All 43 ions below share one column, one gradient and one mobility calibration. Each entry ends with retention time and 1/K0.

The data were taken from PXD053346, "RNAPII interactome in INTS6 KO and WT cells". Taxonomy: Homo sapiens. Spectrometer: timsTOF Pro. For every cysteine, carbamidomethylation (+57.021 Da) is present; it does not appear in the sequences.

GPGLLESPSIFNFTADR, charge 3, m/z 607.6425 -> 1/K0 0.815, RT 40.6 min
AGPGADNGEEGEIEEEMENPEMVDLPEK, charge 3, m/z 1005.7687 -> 1/K0 1.074, RT 32.4 min
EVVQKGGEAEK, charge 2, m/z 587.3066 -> 1/K0 0.869, RT 8.8 min
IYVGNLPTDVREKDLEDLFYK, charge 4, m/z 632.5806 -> 1/K0 0.888, RT 34.5 min
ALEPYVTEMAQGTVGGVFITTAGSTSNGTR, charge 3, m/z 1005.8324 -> 1/K0 1.213, RT 40.2 min
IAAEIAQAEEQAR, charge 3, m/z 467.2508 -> 1/K0 0.791, RT 18.5 min
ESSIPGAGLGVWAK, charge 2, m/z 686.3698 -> 1/K0 0.957, RT 29.5 min
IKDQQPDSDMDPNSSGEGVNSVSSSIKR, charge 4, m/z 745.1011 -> 1/K0 0.937, RT 16.0 min
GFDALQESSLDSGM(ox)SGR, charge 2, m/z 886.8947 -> 1/K0 1.055, RT 23.2 min
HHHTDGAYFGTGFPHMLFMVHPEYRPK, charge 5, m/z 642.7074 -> 1/K0 0.937, RT 28.4 min
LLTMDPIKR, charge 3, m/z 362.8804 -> 1/K0 0.719, RT 19.6 min
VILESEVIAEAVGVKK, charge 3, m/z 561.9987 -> 1/K0 0.835, RT 31.7 min
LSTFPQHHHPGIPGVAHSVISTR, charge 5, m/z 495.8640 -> 1/K0 0.828, RT 17.5 min
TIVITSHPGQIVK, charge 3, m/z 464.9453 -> 1/K0 0.808, RT 18.1 min
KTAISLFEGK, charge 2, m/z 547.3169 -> 1/K0 0.857, RT 21.1 min
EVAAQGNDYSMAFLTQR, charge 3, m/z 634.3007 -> 1/K0 0.882, RT 30.0 min
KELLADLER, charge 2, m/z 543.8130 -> 1/K0 0.871, RT 20.0 min
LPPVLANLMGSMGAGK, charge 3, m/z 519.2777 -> 1/K0 0.818, RT 42.6 min
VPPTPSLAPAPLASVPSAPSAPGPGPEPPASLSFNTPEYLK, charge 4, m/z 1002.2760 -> 1/K0 1.195, RT 41.6 min
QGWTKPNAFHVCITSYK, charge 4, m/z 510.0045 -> 1/K0 0.841, RT 23.3 min
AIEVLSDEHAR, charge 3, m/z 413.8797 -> 1/K0 0.742, RT 14.8 min
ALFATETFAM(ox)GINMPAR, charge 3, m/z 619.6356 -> 1/K0 0.888, RT 34.7 min
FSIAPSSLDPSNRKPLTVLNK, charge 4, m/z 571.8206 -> 1/K0 0.861, RT 27.0 min
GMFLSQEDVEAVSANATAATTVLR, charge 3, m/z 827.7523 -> 1/K0 1.090, RT 39.8 min
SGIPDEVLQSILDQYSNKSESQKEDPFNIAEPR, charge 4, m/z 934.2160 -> 1/K0 1.067, RT 42.5 min
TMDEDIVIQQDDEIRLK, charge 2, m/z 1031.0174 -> 1/K0 1.180, RT 27.0 min
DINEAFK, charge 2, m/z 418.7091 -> 1/K0 0.755, RT 16.3 min
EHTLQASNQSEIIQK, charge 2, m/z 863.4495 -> 1/K0 1.054, RT 12.9 min
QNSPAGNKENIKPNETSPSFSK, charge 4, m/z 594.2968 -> 1/K0 0.851, RT 11.6 min
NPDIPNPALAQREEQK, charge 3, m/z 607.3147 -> 1/K0 0.885, RT 17.4 min
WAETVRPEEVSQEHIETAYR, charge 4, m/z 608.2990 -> 1/K0 0.886, RT 20.7 min
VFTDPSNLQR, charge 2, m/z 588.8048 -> 1/K0 0.865, RT 17.4 min
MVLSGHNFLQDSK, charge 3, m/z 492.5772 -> 1/K0 0.743, RT 22.1 min
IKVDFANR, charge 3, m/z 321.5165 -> 1/K0 0.685, RT 15.5 min
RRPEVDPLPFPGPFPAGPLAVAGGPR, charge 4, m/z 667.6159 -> 1/K0 0.892, RT 36.8 min
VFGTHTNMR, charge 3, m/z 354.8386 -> 1/K0 0.707, RT 9.9 min
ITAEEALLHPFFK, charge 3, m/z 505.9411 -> 1/K0 0.792, RT 34.9 min
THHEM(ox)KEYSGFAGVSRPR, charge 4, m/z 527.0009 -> 1/K0 0.816, RT 10.2 min
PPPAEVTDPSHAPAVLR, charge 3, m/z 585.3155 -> 1/K0 0.894, RT 19.9 min
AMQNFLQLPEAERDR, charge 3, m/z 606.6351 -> 1/K0 0.871, RT 27.9 min
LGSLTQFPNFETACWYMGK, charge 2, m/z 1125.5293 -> 1/K0 1.212, RT 41.5 min
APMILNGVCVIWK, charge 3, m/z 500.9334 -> 1/K0 0.757, RT 38.8 min
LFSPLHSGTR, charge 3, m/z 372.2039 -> 1/K0 0.760, RT 16.4 min